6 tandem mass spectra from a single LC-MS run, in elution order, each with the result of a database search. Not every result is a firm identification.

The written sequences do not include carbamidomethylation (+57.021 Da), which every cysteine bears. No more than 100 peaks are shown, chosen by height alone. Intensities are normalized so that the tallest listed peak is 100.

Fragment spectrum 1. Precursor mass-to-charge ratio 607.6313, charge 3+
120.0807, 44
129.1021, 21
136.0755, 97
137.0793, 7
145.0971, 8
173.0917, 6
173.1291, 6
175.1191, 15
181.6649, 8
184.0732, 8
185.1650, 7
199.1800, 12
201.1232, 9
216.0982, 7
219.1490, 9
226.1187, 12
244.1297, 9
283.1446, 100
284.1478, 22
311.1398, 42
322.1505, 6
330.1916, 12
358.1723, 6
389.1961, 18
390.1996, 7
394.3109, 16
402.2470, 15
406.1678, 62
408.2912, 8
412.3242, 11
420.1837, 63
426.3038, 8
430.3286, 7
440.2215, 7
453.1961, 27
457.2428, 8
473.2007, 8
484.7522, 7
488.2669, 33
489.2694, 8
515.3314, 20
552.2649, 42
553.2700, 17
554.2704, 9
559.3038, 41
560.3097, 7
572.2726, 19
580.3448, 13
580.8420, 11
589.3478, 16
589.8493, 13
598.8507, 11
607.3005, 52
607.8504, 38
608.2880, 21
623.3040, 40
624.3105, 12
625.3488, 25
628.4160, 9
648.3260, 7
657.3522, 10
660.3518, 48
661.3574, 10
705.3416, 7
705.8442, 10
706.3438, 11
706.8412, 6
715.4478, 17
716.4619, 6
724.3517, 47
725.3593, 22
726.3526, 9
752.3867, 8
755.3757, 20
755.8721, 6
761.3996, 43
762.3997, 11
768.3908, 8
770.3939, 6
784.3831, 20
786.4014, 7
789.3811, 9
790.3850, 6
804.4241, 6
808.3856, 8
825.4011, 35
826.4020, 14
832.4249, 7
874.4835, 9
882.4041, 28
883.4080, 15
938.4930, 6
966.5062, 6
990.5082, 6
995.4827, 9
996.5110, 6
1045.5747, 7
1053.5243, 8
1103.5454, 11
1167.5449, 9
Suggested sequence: YFVDKNDLTTAVMM[Oxidation]R via the M+1 peak
Chance of being right: 75%
Other candidates: YFVDKNDLTTAVM[Oxidation]MR via the M+1 peak - 20%
Source protein: Uncharacterized HTH-type transcriptional regulator Rv0472c (Rv0472c, P9WMD9); Location: 64-78; Taxon: Mycobacterium tuberculosis; Observed mass: 1819.872 Da (M+1 peak)
Peak identities for the leading candidate: 175.1191 -> y(1), 322.1505 -> y(2), 453.1961 -> y(3), 552.2649 -> y(4), 623.3040 -> y(5), 724.3517 -> y(6), 825.4011 -> y(7), 938.4930 -> y(8), 1053.5243 -> y(9), 1167.5449 -> y(10), 648.3260 -> y(11)++, 705.8442 -> y(12)++, 755.3757 -> y(13)++, 311.1398 -> b(2), 882.4041 -> b(7), 995.4827 -> b(8), 389.1961 -> y(3)-CH4SO, 488.2669 -> y(4)-CH4SO, 559.3038 -> y(5)-CH4SO, 660.3518 -> y(6)-CH4SO, 706.3438 -> y(6)-H2O, 761.3996 -> y(7)-CH4SO, 808.3856 -> y(7)-NH3, 874.4835 -> y(8)-CH4SO, 283.1446 -> a(2), 607.3005 -> prec+++, 358.1723 -> internal DKN, 457.2428 -> internal VDKN, 473.2007 -> internal DKND, 120.0807 -> immonium F, 136.0755 -> immonium Y, 137.0793 -> immonium Y isotope, 284.1478 -> a(2) isotope, 390.1996 -> y(3)-CH4SO isotope, 489.2694 -> y(4)-CH4SO isotope, 553.2700 -> y(4) isotope, 554.2704 -> y(4) 2nd isotope, 560.3097 -> y(5)-CH4SO isotope, 624.3105 -> y(5) isotope, 661.3574 -> y(6)-CH4SO isotope, 725.3593 -> y(6) isotope, 755.8721 -> y(13)++ isotope, 762.3997 -> y(7)-CH4SO isotope, 826.4020 -> y(7) isotope, 883.4080 -> b(7) isotope

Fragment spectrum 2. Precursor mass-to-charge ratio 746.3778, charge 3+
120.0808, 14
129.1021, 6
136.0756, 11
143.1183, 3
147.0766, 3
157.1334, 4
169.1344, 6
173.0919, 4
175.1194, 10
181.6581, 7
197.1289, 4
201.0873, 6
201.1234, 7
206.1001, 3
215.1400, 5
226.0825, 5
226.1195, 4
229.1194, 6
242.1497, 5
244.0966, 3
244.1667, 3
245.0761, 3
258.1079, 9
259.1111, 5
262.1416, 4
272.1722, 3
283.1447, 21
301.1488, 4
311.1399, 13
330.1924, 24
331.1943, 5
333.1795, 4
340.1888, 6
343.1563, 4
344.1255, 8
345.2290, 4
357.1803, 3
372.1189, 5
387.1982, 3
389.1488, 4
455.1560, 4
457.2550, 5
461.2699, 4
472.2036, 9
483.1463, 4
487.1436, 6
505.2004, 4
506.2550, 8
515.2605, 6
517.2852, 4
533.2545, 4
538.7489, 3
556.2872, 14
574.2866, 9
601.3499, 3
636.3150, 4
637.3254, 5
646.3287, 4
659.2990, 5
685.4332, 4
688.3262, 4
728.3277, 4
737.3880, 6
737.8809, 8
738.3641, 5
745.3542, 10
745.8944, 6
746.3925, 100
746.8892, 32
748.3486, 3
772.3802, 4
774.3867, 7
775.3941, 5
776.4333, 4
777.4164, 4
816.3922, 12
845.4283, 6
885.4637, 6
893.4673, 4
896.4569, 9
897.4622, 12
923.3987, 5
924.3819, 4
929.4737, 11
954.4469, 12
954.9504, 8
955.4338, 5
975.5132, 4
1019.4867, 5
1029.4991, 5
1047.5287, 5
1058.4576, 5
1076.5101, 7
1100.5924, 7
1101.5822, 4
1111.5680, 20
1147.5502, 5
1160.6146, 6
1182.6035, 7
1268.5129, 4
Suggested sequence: RFNDLQATTLM[Oxidation]LAGNPADSGK via the M+1 peak
Chance of being right: 99%
Other candidates: nothing close
Intensity explained: 19%; Bond coverage: 10 of 20; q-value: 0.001; Source protein: ESX-3 secretion system protein EccC3 (eccC3, P9WNA9); Location: 1261-1281; Taxon: Mycobacterium tuberculosis; Observed mass: 2236.112 Da (M+1 peak); Residues the ladder does not order: R1-D4, A13-G14, P16-K21
Peak identities: 574.2866 -> y(6), 688.3262 -> y(7), 816.3922 -> y(9), 929.4737 -> y(10), 1076.5101 -> y(11), 538.7489 -> y(11)++, 533.2545 -> b(4), 646.3287 -> b(5), 774.3867 -> b(6), 845.4283 -> b(7), 1047.5287 -> b(9), 1160.6146 -> b(10), 129.1021 -> y(1)-H2O, 728.3277 -> y(8)-NH3, 1029.4991 -> b(9)-H2O, 515.2605 -> b(9)-H2O++, 737.3880 -> b(13)-H2O++, 737.8809 -> b(13)-NH3++, 242.1497 -> internal LAG, 357.1803 -> internal DLQ, 120.0808 -> immonium F, 775.3941 -> b(6) isotope

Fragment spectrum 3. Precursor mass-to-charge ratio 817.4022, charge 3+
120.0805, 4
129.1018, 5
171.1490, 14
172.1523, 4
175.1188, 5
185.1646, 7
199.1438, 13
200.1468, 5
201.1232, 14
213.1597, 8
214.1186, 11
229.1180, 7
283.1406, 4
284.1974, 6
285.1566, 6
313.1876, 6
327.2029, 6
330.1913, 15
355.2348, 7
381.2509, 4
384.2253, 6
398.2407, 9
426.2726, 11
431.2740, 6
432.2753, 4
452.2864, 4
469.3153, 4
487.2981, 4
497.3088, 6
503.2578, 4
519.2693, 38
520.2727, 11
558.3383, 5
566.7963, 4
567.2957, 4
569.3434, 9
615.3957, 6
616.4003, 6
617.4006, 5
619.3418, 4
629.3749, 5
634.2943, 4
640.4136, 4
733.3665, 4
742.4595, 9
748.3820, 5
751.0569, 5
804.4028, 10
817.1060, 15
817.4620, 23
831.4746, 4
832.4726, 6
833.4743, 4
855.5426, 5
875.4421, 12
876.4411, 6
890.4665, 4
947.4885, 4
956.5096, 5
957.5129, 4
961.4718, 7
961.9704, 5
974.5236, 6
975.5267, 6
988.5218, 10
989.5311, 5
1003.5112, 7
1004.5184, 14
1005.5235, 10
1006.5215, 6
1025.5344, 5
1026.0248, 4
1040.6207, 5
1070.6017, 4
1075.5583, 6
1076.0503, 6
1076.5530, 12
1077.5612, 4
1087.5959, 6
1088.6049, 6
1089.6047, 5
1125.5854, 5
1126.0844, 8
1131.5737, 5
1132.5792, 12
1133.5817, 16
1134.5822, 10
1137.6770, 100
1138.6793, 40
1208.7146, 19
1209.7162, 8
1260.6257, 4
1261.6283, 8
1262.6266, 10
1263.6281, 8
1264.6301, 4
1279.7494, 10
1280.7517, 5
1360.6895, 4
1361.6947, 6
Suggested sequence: VNVESGEFVEGDTVIAAVDPGW[Trp->Kynurenin]R
Chance of being right: 85%
Other candidates: nothing close
Precursor mass error: +3.5 ppm; Intensity explained: 19%; Bond coverage: 12 of 22; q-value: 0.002; Source protein: Alanine--tRNA ligase (alaS, P9WFW7); Location: 555-577; Taxon: Mycobacterium tuberculosis; Observed mass: 2449.185 Da; Residues the ladder does not order: V1-N2, E4-V9, G11-T13, P20-W22
Peak identities: 175.1188 -> y(1), 519.2693 -> y(4), 634.2943 -> y(5), 733.3665 -> y(6), 804.4028 -> y(7), 875.4421 -> y(8), 988.5218 -> y(9), 1087.5959 -> y(10), 1360.6895 -> y(13), 214.1186 -> b(2), 313.1876 -> b(3), 961.4718 -> b(9), 120.0805 -> immonium F, 520.2727 -> y(4) isotope, 876.4411 -> y(8) isotope, 989.5311 -> y(9) isotope, 1088.6049 -> y(10) isotope, 1089.6047 -> y(10) 2nd isotope, 1361.6947 -> y(13) isotope

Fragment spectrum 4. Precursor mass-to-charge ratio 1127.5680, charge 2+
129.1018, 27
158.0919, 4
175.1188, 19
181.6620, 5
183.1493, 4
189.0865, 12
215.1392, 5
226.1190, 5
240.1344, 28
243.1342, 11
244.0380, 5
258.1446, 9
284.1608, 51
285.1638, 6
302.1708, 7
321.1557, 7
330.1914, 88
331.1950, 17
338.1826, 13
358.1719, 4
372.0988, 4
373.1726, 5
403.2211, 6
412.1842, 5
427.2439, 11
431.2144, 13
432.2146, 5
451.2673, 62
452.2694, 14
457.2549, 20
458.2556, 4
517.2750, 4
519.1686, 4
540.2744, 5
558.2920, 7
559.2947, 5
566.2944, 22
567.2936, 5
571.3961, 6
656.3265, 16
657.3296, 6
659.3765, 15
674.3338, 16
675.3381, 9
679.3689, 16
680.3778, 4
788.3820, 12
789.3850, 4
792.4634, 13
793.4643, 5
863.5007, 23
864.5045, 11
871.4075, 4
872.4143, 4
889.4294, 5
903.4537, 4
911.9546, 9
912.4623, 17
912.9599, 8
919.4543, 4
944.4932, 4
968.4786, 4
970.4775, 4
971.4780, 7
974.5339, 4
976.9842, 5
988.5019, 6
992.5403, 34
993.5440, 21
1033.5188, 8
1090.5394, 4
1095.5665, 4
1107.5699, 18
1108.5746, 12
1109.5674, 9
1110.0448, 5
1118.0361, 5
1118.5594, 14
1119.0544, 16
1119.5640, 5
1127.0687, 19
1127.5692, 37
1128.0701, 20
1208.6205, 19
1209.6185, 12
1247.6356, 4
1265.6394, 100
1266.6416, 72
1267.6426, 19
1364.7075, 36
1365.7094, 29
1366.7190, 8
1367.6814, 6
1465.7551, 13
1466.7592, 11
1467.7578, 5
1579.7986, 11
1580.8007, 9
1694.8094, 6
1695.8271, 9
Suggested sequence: STLEKDNTVGTDEALLDIYR via the M+1 peak
Chance of being right: 99%
Other candidates: nothing close
Intensity explained: 79%; Bond coverage: 18 of 19; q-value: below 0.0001; Source protein: DNA-directed RNA polymerase subunit beta (rpoB, P9WGY9); Location: 260-279; Taxon: Mycobacterium tuberculosis; Observed mass: 2253.121 Da (M+1 peak); Residues the ladder does not order: S1-T2
Peak identities: 175.1188 -> y(1), 338.1826 -> y(2), 451.2673 -> y(3), 566.2944 -> y(4), 679.3689 -> y(5), 792.4634 -> y(6), 863.5007 -> y(7), 992.5403 -> y(8), 1107.5699 -> y(9), 1208.6205 -> y(10), 1265.6394 -> y(11), 1364.7075 -> y(12), 1465.7551 -> y(13), 1579.7986 -> y(14), 1694.8094 -> y(15), 911.9546 -> y(16)++, 189.0865 -> b(2), 302.1708 -> b(3), 431.2144 -> b(4), 674.3338 -> b(6), 788.3820 -> b(7), 889.4294 -> b(8), 988.5019 -> b(9), 158.0919 -> y(1)-NH3, 321.1557 -> y(2)-NH3, 974.5339 -> y(8)-H2O, 1090.5394 -> y(9)-NH3, 1247.6356 -> y(11)-H2O, 903.4537 -> y(16)-NH3++, 284.1608 -> b(3)-H2O, 656.3265 -> b(6)-H2O, 871.4075 -> b(8)-H2O, 970.4775 -> b(9)-H2O, 971.4780 -> b(9)-NH3, 403.2211 -> a(4), 1118.5594 -> prec-NH3++, 1127.0687 -> prec++, 215.1392 -> internal TL, 240.1344 -> internal EK-H2O, 243.1342 -> internal LE, 258.1446 -> internal EK, 358.1719 -> internal KDN, 373.1726 -> internal EKD, 285.1638 -> b(3)-H2O isotope, 432.2146 -> b(4) isotope, 452.2694 -> y(3) isotope, 567.2936 -> y(4) isotope, 657.3296 -> b(6)-H2O isotope, 675.3381 -> b(6) isotope, 680.3778 -> y(5) isotope, 789.3850 -> b(7) isotope, 793.4643 -> y(6) isotope, 864.5045 -> y(7) isotope, 872.4143 -> b(8)-H2O isotope, 912.4623 -> y(16)++ isotope, 912.9599 -> y(16)++ 2nd isotope, 993.5440 -> y(8) isotope, 1108.5746 -> y(9) isotope, 1119.0544 -> prec-NH3++ isotope, 1119.5640 -> prec-NH3++ 2nd isotope, 1127.5692 -> prec++ isotope, 1128.0701 -> prec++ 2nd isotope, 1209.6185 -> y(10) isotope, 1266.6416 -> y(11) isotope, 1267.6426 -> y(11) 2nd isotope, 1365.7094 -> y(12) isotope, 1366.7190 -> y(12) 2nd isotope, 1466.7592 -> y(13) isotope, 1467.7578 -> y(13) 2nd isotope, 1580.8007 -> y(14) isotope, 1695.8271 -> y(15) isotope

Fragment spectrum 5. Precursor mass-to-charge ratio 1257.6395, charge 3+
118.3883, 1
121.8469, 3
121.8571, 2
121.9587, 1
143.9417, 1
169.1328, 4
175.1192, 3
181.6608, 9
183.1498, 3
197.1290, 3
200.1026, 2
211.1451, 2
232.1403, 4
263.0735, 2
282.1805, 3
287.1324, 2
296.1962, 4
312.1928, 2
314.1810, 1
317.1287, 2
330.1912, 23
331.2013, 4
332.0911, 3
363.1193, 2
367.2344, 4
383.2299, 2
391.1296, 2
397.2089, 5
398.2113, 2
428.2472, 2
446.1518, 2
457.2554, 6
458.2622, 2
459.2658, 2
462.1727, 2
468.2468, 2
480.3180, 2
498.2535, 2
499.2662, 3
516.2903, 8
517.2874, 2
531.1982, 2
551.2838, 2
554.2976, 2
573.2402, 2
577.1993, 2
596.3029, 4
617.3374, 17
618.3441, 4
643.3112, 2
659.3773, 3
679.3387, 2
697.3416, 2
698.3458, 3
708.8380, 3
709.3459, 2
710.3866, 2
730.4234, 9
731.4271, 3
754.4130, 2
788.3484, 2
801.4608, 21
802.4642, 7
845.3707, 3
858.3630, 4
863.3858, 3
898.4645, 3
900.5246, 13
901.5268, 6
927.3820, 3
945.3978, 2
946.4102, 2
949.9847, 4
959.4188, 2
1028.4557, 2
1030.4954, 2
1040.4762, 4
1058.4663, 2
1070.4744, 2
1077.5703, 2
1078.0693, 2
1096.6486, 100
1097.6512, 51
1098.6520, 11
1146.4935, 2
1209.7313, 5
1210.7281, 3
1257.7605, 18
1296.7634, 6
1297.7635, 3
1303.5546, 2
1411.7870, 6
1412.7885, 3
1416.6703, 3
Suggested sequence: VGVCMATSGPGATNLVTPLADAQM[Oxidation]DSIPVVAITGQVGR via the M+1 peak
Chance of being right: 90%
Other candidates: nothing close
Intensity explained: 70%; Bond coverage: 14 of 37; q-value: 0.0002; Source protein: Acetolactate synthase large subunit IlvB1 (ilvB1, P9WG41); Location: 102-139; Taxon: Mycobacterium tuberculosis; Observed mass: 3769.897 Da (M+1 peak); Residues the ladder does not order: V1-G9, P10-L15, V16-T17, P18-M24, P28-V29, G34-V36
Peak identities: 175.1192 -> y(1), 232.1403 -> y(2), 516.2903 -> y(5), 617.3374 -> y(6), 730.4234 -> y(7), 801.4608 -> y(8), 900.5246 -> y(9), 1096.6486 -> y(11), 1209.7313 -> y(12), 1296.7634 -> y(13), 1411.7870 -> y(14), 1077.5703 -> y(21)++, 863.3858 -> b(9), 1416.6703 -> b(15), 314.1810 -> y(3)-NH3, 499.2662 -> y(5)-NH3, 788.3484 -> b(8)-H2O, 845.3707 -> b(9)-H2O, 1070.4744 -> b(12)-H2O, 169.1328 -> internal PV-CO, 183.1498 -> internal PL-CO, 197.1290 -> internal PV, 200.1026 -> internal AQ, 211.1451 -> internal PL, 282.1805 -> internal PLA, 296.1962 -> internal PVV, 312.1928 -> internal TPL, 317.1287 -> internal GVC, 367.2344 -> internal PVVA, 383.2299 -> internal TPLA, 391.1296 -> internal QM[Oxidation]D, 397.2089 -> internal PLAD, 468.2468 -> internal PLADA, 480.3180 -> internal PVVAI, 554.2976 -> internal PGATNL, 596.3029 -> internal PLADAQ, 398.2113 -> internal PLAD isotope, 618.3441 -> y(6) isotope, 731.4271 -> y(7) isotope, 802.4642 -> y(8) isotope, 901.5268 -> y(9) isotope, 1078.0693 -> y(21)++ isotope, 1097.6512 -> y(11) isotope, 1098.6520 -> y(11) 2nd isotope, 1210.7281 -> y(12) isotope, 1297.7635 -> y(13) isotope, 1412.7885 -> y(14) isotope

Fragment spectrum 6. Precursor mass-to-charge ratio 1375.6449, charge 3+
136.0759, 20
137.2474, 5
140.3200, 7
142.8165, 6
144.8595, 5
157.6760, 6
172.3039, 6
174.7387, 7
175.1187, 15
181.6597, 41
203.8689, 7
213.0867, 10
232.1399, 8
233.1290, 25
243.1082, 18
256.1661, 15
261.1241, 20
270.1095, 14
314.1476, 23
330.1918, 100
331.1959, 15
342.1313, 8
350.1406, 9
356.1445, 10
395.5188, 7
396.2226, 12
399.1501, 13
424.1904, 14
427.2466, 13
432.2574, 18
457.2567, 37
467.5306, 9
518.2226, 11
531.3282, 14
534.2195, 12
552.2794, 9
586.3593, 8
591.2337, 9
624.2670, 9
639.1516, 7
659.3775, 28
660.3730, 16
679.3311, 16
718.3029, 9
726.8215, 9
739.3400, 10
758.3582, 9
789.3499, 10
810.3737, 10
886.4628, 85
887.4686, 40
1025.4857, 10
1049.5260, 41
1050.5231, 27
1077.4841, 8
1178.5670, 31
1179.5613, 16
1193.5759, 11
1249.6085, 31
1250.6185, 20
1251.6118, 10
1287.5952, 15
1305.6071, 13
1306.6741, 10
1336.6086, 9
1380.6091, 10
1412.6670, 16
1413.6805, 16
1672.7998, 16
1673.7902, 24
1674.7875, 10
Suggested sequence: NQAYGADIEDPLYVLAGPDEGYVPYYAEYPEEVSLGR via the M+2 peak
Chance of being right: 90%
Other candidates: nothing close
Intensity explained: 48%; Bond coverage: 13 of 36; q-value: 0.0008; Source protein: Medium/long-chain-fatty-acid--CoA ligase FadD6 (fadD6, O05307); Location: 557-593; Taxon: Mycobacterium tuberculosis; Observed mass: 4123.913 Da (M+2 peak); Residues the ladder does not order: N1-Q2, Y4-L12, Y13-V23, P24-Y25, P30-E32, S34-L35
Peak identities: 175.1187 -> y(1), 232.1399 -> y(2), 432.2574 -> y(4), 531.3282 -> y(5), 886.4628 -> y(8), 1049.5260 -> y(9), 1178.5670 -> y(10), 1249.6085 -> y(11), 1412.6670 -> y(12), 1672.7998 -> y(14), 243.1082 -> b(2), 314.1476 -> b(3), 1287.5952 -> b(12), 270.1095 -> internal GPD, 342.1313 -> internal EDP, 356.1445 -> internal PEE, 399.1501 -> internal GPDE, 586.3593 -> internal PLYVL, 624.2670 -> internal PYYAE, 136.0759 -> immonium Y, 887.4686 -> y(8) isotope, 1050.5231 -> y(9) isotope, 1179.5613 -> y(10) isotope, 1250.6185 -> y(11) isotope, 1251.6118 -> y(11) 2nd isotope, 1413.6805 -> y(12) isotope, 1673.7902 -> y(14) isotope, 1674.7875 -> y(14) 2nd isotope

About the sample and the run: Source species: Mycobacterium tuberculosis H37Rv. The protease used was trypsin. Spectra were acquired on Orbitrap Eclipse.